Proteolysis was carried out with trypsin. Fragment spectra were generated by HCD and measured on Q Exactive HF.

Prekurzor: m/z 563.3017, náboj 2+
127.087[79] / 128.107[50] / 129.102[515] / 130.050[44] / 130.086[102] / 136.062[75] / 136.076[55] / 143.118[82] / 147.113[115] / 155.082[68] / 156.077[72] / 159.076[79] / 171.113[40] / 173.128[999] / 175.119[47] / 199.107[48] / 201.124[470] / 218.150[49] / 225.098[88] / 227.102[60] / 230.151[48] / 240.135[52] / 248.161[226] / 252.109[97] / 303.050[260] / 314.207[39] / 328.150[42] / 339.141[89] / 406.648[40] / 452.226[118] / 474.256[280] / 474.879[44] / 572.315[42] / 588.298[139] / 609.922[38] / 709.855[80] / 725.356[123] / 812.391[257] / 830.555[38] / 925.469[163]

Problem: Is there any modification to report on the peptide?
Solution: No modifications to list.

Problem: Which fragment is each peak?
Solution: 147.113 [y1]; 248.161 [y2]; 474.256 [y4]; 588.298 [y5]; 725.356 [y6]; 812.391 [y7]; 925.469 [y8]; 201.124 [b2]; 314.207 [b3]; 129.102 [y1-H2O]; 130.086 [y1-NH3]; 230.151 [y2-H2O]; 173.128 [a2]; 199.107 [int PE-CO]; 225.098 [int SH]; 227.102 [int PE]; 252.109 [int HN]; 328.150 [int PET]; 339.141 [int SHN]; 452.226 [int ISHN]

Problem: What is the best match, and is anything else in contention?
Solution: {"TVISHNPETK": "99%"}

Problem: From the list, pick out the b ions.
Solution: b2 and b3.

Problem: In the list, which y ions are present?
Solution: y1, y2, y4, y5, y6, y7 and y8.